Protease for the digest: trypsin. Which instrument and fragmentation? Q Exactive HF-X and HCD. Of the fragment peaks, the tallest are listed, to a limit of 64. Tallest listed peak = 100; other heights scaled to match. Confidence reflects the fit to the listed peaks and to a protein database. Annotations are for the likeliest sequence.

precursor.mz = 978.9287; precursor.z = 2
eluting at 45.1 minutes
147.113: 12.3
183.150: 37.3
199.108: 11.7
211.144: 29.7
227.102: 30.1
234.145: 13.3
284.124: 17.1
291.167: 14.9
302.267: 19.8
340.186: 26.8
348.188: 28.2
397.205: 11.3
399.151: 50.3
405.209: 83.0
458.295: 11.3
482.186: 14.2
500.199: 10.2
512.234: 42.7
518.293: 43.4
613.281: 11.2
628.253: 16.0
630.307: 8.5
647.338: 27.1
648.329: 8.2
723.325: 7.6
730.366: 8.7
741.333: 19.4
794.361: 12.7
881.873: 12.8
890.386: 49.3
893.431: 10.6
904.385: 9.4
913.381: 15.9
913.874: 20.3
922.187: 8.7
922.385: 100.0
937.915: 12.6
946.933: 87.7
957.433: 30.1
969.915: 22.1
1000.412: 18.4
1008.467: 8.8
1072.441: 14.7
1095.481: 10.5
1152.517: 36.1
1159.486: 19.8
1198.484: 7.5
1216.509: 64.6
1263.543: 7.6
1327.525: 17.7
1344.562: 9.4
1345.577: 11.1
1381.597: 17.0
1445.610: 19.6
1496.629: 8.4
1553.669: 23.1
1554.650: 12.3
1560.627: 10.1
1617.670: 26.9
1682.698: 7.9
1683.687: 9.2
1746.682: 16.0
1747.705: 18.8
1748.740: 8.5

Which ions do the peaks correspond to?
147.113: y1+ +K, 234.145: y2+ +S, 291.167: y3+ +G, 348.188: y4+ +G, 405.209: y5+ +G, 518.293: y6+ +L, 647.338: y7+ +E, 794.361: y8+ +M(ox), 957.433: y9+ +Y, 1072.441: y10+ +D, 1159.486: y11+ +S, 1216.509: y12+ +G, 1344.562: y13+ +Q, 1445.610: y14+ +T, 723.325: y14++, 1560.627: y15+ +D, 1617.670: y16+ +G, 1746.682: y17+ +E, 922.385: y18++ +P, 211.144: b2+ +LP, 340.186: b3+ +E, 397.205: b4+ +G, 512.234: b5+ +D, 613.281: b6+ +T, 741.333: b7+ +Q, 1000.412: b10+ +GSD, 630.307: y7-NH3+, 893.431: y9-CH4SO+, 1008.467: y10-CH4SO+, 1152.517: y12-CH4SO+, 1198.484: y12-H2O+, 1327.525: y13-NH3+, 1553.669: y16-CH4SO+, 890.386: y18-CH4SO++, 913.381: y18-H2O++, 913.874: y18-NH3++, 183.150: a2+, 946.933: precursor-CH4SO++, 969.915: precursor-H2O++, 199.108: internal PE-CO, 227.102: internal PE, 284.124: internal PEG, 399.151: internal PEGD, 500.199: internal PEGDT, 628.253: internal PEGDTQ

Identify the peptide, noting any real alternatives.
LPEGDTQGSDYM(ox)ELGGGSK
Estimated confidence: 0.99
Close rivals: -

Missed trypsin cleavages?
There are none.

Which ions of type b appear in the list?
b2, b3, b4, b5, b6, b7 and b10.